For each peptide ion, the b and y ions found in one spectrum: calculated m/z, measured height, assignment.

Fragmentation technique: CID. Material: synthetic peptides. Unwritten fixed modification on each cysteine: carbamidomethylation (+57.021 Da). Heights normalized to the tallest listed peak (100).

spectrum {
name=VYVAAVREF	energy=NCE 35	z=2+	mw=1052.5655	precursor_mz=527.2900
mass,RA,Ion
166.0863,5,y1
263.1390,70,b2
295.1288,6,y2
362.2074,44,b3
380.2292,1,b7++
396.2242,13,y7++
433.2445,25,b4
444.7505,8,b8++
451.2299,34,y3
477.7558,4,y8++
504.2816,44,b5
550.2984,50,y4
603.3501,23,b6
621.3355,55,y5
692.3726,93,y6
759.4512,23,b7
791.4410,100,y7
888.4938,18,b8
954.5043,3,y8
}

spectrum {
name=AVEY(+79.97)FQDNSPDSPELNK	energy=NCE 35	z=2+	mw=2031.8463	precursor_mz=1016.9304
mass,RA,Ion
300.1554,1,b3
374.2398,9,y3
503.2824,1,y4
543.1851,19,b4
600.3351,61,y5
672.3073,2,y12++
687.3672,33,y6
690.2535,15,b5
802.3941,10,y7
818.3121,26,b6
867.3564,8,y14++
899.4469,100,y8
931.8776,16,y15++
933.3390,25,b7
981.4119,12,y16++
986.4789,58,y9
1047.3820,23,b8
1100.5219,28,y10
1134.4139,61,b9
1215.5488,45,y11
1231.4667,1,b10
1343.6074,21,y12
1346.4937,21,b11
1433.5256,33,b12
1490.6758,23,y13
1659.6211,13,b14
1733.7054,5,y14
1772.7051,12,b15
1862.7480,1,y15
1886.7480,9,b16
}

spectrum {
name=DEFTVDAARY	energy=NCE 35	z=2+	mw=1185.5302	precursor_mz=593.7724
mass,RA,Ion
182.0812,14,y1
245.0768,1,b2
338.1823,43,y2
347.6796,2,y6++
392.1452,3,b3
398.2034,1,y7++
409.2194,41,y3
471.7376,1,y8++
480.2565,100,y4
493.1929,14,b4
503.2354,54,b9++
536.2589,3,y9++
694.3519,66,y6
707.2883,9,b6
778.3254,6,b7
795.3995,1,y7
849.3625,7,b8
1005.4636,22,b9
}

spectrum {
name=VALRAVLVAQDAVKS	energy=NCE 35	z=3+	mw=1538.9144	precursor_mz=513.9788
mass,RA,Ion
171.1128,1,b2
234.1448,17,y2
305.7054,3,b6++
324.1716,2,y6++
333.2133,3,y3
359.6901,6,y7++
362.2474,7,b7++
404.2504,4,y4
409.2243,9,y8++
411.7816,18,b8++
440.2980,2,b4
447.3002,16,b9++
465.7664,2,y9++
519.2773,3,y5
568.8430,9,b11++
604.3615,34,b12++
610.4035,7,b6
628.8697,3,y12++
647.3359,14,y6
653.8957,100,b13++
685.4117,7,y13++
718.3730,84,y7
720.9303,2,y14++
723.4875,18,b7
817.4414,6,y8
822.5560,16,b8
893.5931,3,b9
930.5255,2,y9
1207.7157,2,b12
1306.7842,7,b13
}

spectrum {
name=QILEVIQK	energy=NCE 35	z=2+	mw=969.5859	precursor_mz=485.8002
mass,RA,Ion
147.1128,13,y1
242.1499,29,b2
244.1656,5,y4++
275.1714,42,y2
355.2340,10,b3
365.2289,77,y6++
388.2554,89,y3
421.7709,2,y7++
583.3450,5,b5
616.3665,90,y5
696.4291,5,b6
729.4505,100,y6
824.4876,8,b7
842.5346,5,y7
}

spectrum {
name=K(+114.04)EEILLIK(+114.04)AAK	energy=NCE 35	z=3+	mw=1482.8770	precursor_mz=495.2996
mass,RA,Ion
147.1128,5,y1
186.5975,1,b2++
218.1499,16,y2
266.1661,4,y4++
289.1870,31,y3
322.7081,34,y5++
364.2029,8,b5++
372.1878,3,b2
379.2502,41,y6++
420.7449,21,b6++
435.7922,10,y7++
477.2870,12,b7++
501.2303,3,b3
531.3250,100,y4
556.8555,1,y9++
598.3559,18,b8++
614.3144,44,b4
621.3768,3,y10++
633.8745,13,b9++
644.4090,83,y5
669.3930,19,b10++
727.3985,82,b5
757.4930,35,y6
840.4825,57,b6
870.5771,2,y7
953.5666,28,b7
}

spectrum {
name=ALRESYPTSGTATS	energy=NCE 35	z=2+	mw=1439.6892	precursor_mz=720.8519
mass,RA,Ion
207.0975,1,y2
278.1347,3,y3
341.2296,10,b3
379.1823,2,y4
436.2038,7,y5
470.2722,5,b4
523.2358,18,y6
557.3042,27,b5
582.2882,14,b11++
617.8068,31,b12++
624.2835,20,y7
628.7913,7,y12++
668.3306,100,b13++
685.3333,18,y13++
817.4203,5,b7
884.3996,14,y9
918.4680,30,b8
971.4316,3,y10
1005.5000,24,b9
1062.5215,9,b10
1100.4742,5,y11
1163.5691,30,b11
1234.6062,30,b12
1256.5753,2,y12
}

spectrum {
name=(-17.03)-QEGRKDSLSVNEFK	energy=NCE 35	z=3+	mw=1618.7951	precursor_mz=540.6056
mass,RA,Ion
227.6059,2,b4++
241.0819,3,b2
291.6534,1,b5++
294.1812,71,y2
298.1034,2,b3
349.1668,42,b6++
362.1872,1,y6++
392.6828,10,b7++
418.7292,4,y7++
423.2238,4,y3
449.2249,17,b8++
454.2045,17,b4
492.7409,3,b9++
519.7587,7,y9++
582.2994,14,b5
583.8062,5,y10++
599.2966,9,b11++
636.3351,25,y5
663.8179,53,b12++
690.3675,2,y12++
697.3264,22,b6
723.3672,100,y6
737.3521,13,b13++
784.3584,4,b7
836.4512,9,y7
897.4424,5,b8
923.4833,15,y8
984.4745,2,b9
1038.5103,2,y9
1083.5430,2,b10
}

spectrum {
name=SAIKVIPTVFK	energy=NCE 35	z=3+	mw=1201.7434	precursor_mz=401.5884
mass,RA,Ion
159.0764,39,b2
272.1605,4,b3
294.1812,7,y2
296.1787,100,y5++
306.7076,68,b6++
355.2340,11,b7++
393.2496,11,y3
466.3024,7,y8++
494.2973,11,y4
499.3239,36,b5
522.8444,82,y9++
591.3501,61,y5
612.4079,68,b6
}

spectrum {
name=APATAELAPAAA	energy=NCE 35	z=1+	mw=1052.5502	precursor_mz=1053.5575
mass,RA,Ion
329.1819,1,y4
412.2191,1,b5
513.3031,1,y6
541.2617,3,b6
642.3457,1,y7
654.3457,26,b7
725.3828,100,b8
822.4356,4,b9
893.4727,15,b10
964.5098,58,b11
}